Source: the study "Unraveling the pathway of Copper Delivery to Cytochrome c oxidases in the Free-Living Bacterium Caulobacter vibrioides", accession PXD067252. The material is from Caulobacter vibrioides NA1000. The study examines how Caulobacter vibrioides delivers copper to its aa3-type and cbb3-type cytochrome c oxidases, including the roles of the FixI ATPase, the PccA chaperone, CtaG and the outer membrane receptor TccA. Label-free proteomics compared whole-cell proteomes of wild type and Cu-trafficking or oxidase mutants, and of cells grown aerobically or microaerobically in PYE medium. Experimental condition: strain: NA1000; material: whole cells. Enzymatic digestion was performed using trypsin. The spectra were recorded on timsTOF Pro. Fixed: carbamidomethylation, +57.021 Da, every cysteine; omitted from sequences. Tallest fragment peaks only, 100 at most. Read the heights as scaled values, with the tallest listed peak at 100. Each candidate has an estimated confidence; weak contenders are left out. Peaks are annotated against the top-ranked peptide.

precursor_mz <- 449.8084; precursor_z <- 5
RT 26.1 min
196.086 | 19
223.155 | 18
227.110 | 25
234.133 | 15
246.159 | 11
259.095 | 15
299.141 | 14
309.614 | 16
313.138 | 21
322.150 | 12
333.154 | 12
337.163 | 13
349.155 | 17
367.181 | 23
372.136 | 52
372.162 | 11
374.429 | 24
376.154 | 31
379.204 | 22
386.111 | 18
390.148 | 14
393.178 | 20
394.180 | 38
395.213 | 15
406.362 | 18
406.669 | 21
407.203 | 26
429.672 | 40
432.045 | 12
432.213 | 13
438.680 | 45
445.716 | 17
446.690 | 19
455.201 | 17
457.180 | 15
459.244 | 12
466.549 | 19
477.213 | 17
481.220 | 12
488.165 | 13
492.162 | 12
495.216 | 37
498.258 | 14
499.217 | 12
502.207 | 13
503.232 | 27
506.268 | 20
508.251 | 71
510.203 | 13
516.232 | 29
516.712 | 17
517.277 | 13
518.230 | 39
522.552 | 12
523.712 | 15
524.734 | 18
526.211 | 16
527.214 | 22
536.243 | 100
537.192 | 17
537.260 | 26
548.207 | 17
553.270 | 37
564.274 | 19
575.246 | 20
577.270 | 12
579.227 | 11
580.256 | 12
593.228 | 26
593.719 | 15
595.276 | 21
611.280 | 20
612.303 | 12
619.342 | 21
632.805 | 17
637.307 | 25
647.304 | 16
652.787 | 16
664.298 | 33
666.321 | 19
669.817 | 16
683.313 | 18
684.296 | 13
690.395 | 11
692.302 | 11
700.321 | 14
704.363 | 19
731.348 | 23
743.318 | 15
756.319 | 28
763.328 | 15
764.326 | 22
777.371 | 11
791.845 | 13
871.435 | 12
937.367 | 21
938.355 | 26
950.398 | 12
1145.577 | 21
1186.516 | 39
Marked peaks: 393.18 y3 +DMK, 506.27 y4 +I, 619.34 y5 +L, 871.44 y7 +DH, 466.55 y11+++, 407.20 b3 +SRY, 536.24 b4 +E, 664.30 b5 +Q, 700.32 b17+++, 376.15 y3-NH3, 564.27 y9-H2O++, 632.81 y10-H2O++, 227.11 b2-NH3, 518.23 b4-H2O, 379.20 a3, 508.25 a4, 390.15 int. DHH, 503.23 int. HDHL, 577.27 int. RYEQ
Sequence: SRYEQSPDHHHDHLIDMK (99%)
Chemical formula: C95H141N31O31S; Calculated mass: 2244.0130 Da; Share of listed intensity explained: 26%; Bonds covered: 9 of 17; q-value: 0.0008; Measured neutral mass: 2244.006 Da